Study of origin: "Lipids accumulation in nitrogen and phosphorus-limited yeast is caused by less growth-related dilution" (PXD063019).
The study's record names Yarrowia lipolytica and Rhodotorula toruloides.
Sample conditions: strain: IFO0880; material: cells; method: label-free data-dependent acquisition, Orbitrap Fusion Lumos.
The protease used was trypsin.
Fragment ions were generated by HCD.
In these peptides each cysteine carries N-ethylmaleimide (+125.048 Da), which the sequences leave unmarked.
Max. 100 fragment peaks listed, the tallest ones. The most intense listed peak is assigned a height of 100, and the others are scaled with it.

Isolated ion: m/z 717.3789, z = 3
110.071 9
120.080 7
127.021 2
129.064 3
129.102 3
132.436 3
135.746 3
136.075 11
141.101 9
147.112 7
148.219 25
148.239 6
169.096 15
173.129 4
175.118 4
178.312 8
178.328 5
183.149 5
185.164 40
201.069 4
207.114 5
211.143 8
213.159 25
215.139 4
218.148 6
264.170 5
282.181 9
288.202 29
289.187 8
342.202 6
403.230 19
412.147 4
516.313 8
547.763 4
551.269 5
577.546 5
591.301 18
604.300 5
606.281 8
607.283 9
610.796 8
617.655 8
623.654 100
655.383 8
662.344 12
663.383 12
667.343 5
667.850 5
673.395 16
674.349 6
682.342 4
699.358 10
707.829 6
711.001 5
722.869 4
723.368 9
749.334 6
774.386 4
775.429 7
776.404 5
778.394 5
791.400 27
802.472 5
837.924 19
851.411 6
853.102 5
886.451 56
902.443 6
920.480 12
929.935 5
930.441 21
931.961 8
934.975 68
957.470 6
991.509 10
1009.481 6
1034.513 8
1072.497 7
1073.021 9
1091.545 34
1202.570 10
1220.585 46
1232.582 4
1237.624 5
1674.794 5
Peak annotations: y1 (175.118), y2 (288.202), y3 (403.230), y6 (662.344), y7 (775.429), y12 2+ (667.850), y15 2+ (837.924), y16 2+ (886.451), y17 2+ (934.975), y17 3+ (623.654), y18 2+ (991.509), b2 (169.096), b3 (282.181), b18 2+ (931.961), y13-NH3 2+ (723.368), b3-H2O (264.170), a2 (141.101), Imm-H (110.071)
Shortlist: {"APLPPPDQPPLDHLSTADLR": "almost certain"}
Modifications: none
Monoisotopic mass: 2149.1168 Da
Matched intensity: 39%
Neutral mass: 2149.115 Da